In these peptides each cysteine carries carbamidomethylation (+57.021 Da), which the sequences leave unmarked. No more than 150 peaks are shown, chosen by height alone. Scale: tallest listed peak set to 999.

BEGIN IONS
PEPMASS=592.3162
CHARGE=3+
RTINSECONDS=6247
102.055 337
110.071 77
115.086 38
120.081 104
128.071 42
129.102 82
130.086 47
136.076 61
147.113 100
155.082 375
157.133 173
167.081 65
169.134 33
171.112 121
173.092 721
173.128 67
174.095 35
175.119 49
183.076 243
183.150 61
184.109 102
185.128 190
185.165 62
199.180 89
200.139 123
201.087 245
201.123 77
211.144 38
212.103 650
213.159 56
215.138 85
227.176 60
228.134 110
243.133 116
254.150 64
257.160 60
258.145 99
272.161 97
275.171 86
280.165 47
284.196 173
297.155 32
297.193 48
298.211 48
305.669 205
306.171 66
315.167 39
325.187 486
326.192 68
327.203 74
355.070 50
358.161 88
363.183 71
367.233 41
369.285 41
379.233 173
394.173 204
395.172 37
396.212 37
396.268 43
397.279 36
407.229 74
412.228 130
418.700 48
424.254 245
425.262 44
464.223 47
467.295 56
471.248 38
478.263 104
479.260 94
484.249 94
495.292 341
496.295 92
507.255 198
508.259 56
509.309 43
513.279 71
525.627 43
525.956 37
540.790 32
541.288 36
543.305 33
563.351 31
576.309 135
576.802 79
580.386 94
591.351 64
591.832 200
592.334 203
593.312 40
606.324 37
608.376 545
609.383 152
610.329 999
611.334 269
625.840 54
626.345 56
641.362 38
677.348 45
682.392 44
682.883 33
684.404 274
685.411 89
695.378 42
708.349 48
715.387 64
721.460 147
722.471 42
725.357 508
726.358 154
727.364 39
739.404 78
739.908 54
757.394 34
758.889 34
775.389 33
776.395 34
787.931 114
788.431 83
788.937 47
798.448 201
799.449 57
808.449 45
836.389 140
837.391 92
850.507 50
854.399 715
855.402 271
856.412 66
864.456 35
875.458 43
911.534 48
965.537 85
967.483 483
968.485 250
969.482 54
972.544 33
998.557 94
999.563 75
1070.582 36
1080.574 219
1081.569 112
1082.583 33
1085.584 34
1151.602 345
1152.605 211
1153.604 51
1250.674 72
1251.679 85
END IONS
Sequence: EAPNLVALLEDPTHQK (high, 99%)
Modified residues: none; Calculated mass: 1773.9261 Da; Intensity explained: 73%; Bond coverage: 14 of 15
Labelled peaks: 610.329 -> y5, 173.092 -> a2, 854.399 -> y7, 212.103 -> internal PN, 608.376 -> internal PNLVAL, 725.357 -> y6, 325.187 -> internal PNL, 967.483 -> y8, 1151.602 -> y10, 495.292 -> internal PNLVA, 102.055 -> a1, 855.402 -> y7 isotope, 611.334 -> y5 isotope, 968.485 -> y8 isotope, 201.087 -> b2, 424.254 -> internal PNLV, 183.076 -> b2-H2O, 1080.574 -> y9, 1152.605 -> y10 isotope, 305.669 -> y5++, 394.173 -> b4-H2O, 507.255 -> b5-H2O, 284.196 -> internal LVA, 726.358 -> y6 isotope, 609.383 -> internal PNLVAL isotope, 836.389 -> y7-H2O, 576.309 -> y10++, 412.228 -> y3, 200.139 -> internal NL-CO, 171.112 -> internal VA, 243.133 -> internal LE, 787.931 -> y14++, 1081.569 -> y9 isotope, 228.134 -> internal NL, 184.109 -> internal PN-CO, 147.113 -> y1, 258.145 -> y2-NH3, 484.249 -> y8++, 837.391 -> y7-H2O isotope, 496.295 -> internal PNLVA isotope, 199.180 -> internal LL-CO, 358.161 -> internal LED, 275.171 -> y2, 215.138 -> internal LE-CO, 1251.679 -> y11 isotope, 788.431 -> y14++ isotope, 129.102 -> y1-H2O, 739.404 -> y13++, 110.071 -> Imm-H, 327.203 -> internal NLV, 1250.674 -> y11, 363.183 -> y6++, 513.279 -> y4, 326.192 -> internal PNL isotope, 306.171 -> y5++ isotope, 856.412 -> y7 2nd isotope, 185.165 -> internal LV-CO, 227.176 -> internal LL, 257.160 -> y2-H2O, 508.259 -> b5-H2O isotope, 626.345 -> y11++ isotope, 213.159 -> internal LV, 625.840 -> y11++, 969.482 -> y8 2nd isotope, 739.908 -> y13++ isotope, 1153.604 -> y10 2nd isotope, 418.700 -> y7-H2O++, 298.211 -> internal ALL, 788.937 -> y14++ 2nd isotope, 130.086 -> y1-NH3, 464.223 -> internal PTHQ, 808.449 -> b8, 682.392 -> y12++, 695.378 -> b7, 727.364 -> y6 2nd isotope, 471.248 -> internal LLED, 606.324 -> b6-H2O, 395.172 -> b4-H2O isotope, 397.279 -> internal LVAL, 541.288 -> y9++ isotope, 174.095 -> a2 isotope, 297.155 -> y5-NH3++, 540.790 -> y9++
Another precursor seems to contribute: LASINPADLLR [z=2] - 175.119 -> y1, 185.128 -> b2, 272.161 -> b3, 684.404 -> y6, 798.448 -> y7, 911.534 -> y8, 998.557 -> y9

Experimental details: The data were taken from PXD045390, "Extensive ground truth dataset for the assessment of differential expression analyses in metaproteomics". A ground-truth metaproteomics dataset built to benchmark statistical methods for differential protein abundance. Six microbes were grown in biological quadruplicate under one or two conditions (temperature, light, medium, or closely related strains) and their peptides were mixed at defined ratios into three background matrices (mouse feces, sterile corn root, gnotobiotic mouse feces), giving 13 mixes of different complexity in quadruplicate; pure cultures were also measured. The protease here was trypsin. Instrument used: Orbitrap Exploris 480. Fragmentation used: HCD.